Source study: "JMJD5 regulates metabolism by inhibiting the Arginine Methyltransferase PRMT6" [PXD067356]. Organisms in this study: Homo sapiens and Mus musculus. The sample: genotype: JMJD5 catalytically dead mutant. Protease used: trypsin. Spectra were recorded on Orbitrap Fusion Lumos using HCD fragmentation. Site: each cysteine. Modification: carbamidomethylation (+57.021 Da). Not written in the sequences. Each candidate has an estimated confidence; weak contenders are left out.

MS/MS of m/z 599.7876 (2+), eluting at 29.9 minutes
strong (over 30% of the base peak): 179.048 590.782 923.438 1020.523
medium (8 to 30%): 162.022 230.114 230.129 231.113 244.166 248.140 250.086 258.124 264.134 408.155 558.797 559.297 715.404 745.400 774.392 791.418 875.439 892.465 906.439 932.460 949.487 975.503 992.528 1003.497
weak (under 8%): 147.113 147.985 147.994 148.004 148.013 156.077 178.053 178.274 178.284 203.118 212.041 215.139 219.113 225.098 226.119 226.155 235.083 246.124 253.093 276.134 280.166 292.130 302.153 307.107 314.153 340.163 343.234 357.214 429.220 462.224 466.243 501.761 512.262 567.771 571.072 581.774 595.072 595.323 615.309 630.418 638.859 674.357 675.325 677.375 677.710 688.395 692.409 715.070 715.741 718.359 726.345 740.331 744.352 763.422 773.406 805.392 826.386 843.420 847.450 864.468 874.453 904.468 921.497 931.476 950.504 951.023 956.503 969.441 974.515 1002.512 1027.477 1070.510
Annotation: {"y1": 179.048, "internal TGA": 230.114, "a2": 248.140, "y2": 250.086, "b2-H2O": 258.124, "b2": 276.134, "y3": 307.107, "y4": 408.155, "y8++": 462.224, "b8-H2O++": 466.243, "b9-H2O++": 501.761, "b4-NH3": 512.262, "parent-H2O++": 590.782, "internal PRYVTG": 674.357, "b5-NH3": 675.325, "a6": 763.422, "b6-H2O": 773.406, "b6-NH3": 774.392, "b6": 791.418, "y7": 826.386, "a7": 864.468, "b7-H2O": 874.453, "b7-NH3": 875.439, "b7": 892.465, "a8": 921.497, "y8": 923.438, "b8-H2O": 931.476, "b8-NH3": 932.460, "b8": 949.487, "a9": 992.528, "b9-H2O": 1002.512, "b9-NH3": 1003.497, "b9": 1020.523, "y9": 1070.510}
Sequence: QFPRYVTGAC
How sure: 0.99
Not ruled out: none close
Formula: C53H79N15O15S | Calculated monoisotopic mass: 1197.5601 Da | Precursor error: +0.5 ppm | Bonds covered: 7 of 9 | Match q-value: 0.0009 | Neutral mass: 1197.561 Da | Termini: one end was not made by the enzyme